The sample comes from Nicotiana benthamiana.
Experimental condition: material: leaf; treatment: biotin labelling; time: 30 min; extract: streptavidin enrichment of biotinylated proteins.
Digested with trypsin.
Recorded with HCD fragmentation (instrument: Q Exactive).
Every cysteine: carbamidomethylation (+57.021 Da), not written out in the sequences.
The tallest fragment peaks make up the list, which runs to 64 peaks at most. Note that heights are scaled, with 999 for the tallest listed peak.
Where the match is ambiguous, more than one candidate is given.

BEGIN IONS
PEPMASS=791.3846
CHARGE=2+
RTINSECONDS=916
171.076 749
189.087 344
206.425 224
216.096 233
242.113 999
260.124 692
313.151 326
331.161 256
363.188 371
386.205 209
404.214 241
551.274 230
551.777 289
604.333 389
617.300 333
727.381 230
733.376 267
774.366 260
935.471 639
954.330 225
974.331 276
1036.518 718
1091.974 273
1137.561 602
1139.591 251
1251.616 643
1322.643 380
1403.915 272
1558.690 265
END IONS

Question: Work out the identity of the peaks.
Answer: 171.076 b2-H2O; 189.087 b2; 216.096 internal NT; 242.113 b3-H2O; 260.124 b3; 313.151 b4-H2O; 331.161 b4; 386.205 y3-H2O; 404.214 y3; 604.333 y5; 617.300 y11-H2O²⁺; 733.376 y6; 935.471 y8; 1036.518 y9; 1137.561 y10; 1251.616 y11; 1322.643 y12

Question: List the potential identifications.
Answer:
* STAANTTTTESLEQK (99%)

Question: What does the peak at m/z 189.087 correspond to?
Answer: Identity of m/z 189.087: b2 - the first 2 residues (ST), charge 1+.

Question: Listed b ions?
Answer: b2, b3 and b4.